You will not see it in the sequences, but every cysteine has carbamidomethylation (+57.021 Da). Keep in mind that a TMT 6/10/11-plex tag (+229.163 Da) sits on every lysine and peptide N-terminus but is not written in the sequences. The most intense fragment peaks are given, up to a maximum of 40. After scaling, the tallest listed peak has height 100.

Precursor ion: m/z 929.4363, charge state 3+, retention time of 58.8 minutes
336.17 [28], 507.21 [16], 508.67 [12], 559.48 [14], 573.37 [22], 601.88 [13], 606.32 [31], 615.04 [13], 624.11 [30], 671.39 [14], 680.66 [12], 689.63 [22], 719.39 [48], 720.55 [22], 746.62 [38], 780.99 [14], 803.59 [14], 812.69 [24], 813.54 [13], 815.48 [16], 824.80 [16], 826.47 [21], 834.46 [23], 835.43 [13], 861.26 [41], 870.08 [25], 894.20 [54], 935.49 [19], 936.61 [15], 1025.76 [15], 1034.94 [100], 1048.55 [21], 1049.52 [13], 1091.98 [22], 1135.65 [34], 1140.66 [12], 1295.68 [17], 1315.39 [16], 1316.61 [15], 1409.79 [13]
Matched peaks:
507.21: y(4)
606.32: y(5)
719.39: y(6)
834.46: y(7)
935.49: y(8)
1048.55: y(9)
1135.65: y(10)
1295.68: y(11)
1409.79: y(12)
671.39: b(4)
336.17: b(4)^2
573.37: b(8)^2
624.11: b(9)^2
689.63: b(10)^2
746.62: b(11)^2
826.47: b(12)^2
870.08: b(13)^2
1034.94: b(16)^2
1140.66: b(18)^2
720.55: y(6) isotope
835.43: y(7) isotope
1049.52: y(9) isotope
Match: GRLDESEETMNCSLTDIVCTAR
Match probability: 0.99
Molecular formula: C108[13C]4H189N32[15N]O43S3
Theoretical neutral mass: 2785.2884 Da
Precursor mass error: -0.5 ppm
Explained intensity: 63%
Bonds covered: 12 of 21
Organism: Pelagomonas calceolata

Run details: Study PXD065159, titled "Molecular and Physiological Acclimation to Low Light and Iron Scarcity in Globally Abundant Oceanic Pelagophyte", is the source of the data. Taxonomy: Pelagomonas calceolata. Conditions of this sample: strain: CCMP1756; material: cells; medium: Aquil synthetic seawater; mixed conditions: iron replete, deplete and resupply at high and low light, day and night, plus pooled reference; fraction: 4. The proteins underwent trypsin digestion. Acquisition details: instrument LTQ Orbitrap Velos, fragmentation CID. The fragment scans are low resolution (about ±0.5 m/z).